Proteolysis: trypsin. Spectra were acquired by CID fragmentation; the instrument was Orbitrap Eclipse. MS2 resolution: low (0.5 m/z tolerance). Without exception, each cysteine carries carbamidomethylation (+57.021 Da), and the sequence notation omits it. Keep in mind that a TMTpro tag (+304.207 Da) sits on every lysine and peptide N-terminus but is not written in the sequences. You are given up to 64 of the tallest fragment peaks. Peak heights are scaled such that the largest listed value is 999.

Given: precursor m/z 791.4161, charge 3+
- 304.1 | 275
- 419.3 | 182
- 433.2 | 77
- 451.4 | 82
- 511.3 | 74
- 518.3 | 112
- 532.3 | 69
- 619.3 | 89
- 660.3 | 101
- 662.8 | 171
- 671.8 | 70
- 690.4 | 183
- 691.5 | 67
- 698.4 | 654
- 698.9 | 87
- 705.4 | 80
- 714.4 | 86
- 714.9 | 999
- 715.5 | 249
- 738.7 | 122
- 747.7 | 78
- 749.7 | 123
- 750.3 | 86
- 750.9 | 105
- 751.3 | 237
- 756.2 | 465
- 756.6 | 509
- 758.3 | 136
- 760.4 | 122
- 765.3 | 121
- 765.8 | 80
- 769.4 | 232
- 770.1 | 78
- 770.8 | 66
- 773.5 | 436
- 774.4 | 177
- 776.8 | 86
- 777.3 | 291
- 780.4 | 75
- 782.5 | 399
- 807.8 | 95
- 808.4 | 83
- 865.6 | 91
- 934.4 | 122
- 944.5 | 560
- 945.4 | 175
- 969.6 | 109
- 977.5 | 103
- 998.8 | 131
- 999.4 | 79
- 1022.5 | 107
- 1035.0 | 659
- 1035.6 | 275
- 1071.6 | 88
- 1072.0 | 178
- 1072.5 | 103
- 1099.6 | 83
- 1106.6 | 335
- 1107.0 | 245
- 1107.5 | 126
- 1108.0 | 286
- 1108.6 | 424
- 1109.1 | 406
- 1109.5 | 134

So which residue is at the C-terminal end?
Arginine (R)

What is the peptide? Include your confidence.
AGKPTSYDWPELDER
Probability correct: 0.99
Also possible: -

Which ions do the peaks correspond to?
b8++ = 714.9, b13++ = 1035.0, y7 = 944.5, y2 = 304.1, y3 = 419.3, y7 isotope = 945.4, y6 = 758.3, b12++ = 977.5, b9++ = 807.8, b3 = 865.6, b14++ = 1099.6, y14++ = 999.4, b2 = 433.2, y4 = 532.3

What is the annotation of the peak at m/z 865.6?
At m/z 865.6 the ion is b3, which denotes the first 3 residues (AGK), charge 1+.